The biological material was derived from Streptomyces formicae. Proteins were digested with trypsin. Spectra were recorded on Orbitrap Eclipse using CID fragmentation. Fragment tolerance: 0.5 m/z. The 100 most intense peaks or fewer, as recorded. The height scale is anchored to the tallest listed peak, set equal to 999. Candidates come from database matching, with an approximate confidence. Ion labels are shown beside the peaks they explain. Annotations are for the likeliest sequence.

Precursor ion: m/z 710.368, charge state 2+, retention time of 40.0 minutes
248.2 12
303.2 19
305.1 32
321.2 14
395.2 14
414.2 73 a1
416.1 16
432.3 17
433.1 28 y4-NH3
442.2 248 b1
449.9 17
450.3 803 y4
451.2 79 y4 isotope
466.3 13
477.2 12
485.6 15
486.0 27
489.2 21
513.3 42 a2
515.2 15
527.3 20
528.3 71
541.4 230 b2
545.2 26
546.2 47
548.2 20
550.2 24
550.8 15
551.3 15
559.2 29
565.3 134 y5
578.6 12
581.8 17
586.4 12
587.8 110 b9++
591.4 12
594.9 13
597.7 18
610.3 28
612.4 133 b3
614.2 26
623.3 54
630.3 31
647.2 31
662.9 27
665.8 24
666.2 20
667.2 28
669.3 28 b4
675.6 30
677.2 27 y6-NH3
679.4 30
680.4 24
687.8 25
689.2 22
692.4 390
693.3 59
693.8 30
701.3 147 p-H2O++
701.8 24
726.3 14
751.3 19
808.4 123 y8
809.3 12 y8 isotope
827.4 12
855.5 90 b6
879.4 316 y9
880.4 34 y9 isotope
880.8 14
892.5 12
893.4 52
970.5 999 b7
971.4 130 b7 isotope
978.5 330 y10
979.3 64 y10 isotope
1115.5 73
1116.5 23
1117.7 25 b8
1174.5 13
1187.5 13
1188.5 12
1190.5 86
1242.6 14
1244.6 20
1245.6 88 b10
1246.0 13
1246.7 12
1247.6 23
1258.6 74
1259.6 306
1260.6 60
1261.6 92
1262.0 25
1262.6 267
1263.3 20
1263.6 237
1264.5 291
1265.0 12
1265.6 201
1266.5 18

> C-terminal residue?
R, that is, arginine.

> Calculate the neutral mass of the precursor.
1418.721 Da, found by subtracting 1.00728 from the m/z and multiplying the difference by 2.

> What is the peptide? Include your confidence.
[TMTpro]-HVAGGEDFGAR
Confidence: confident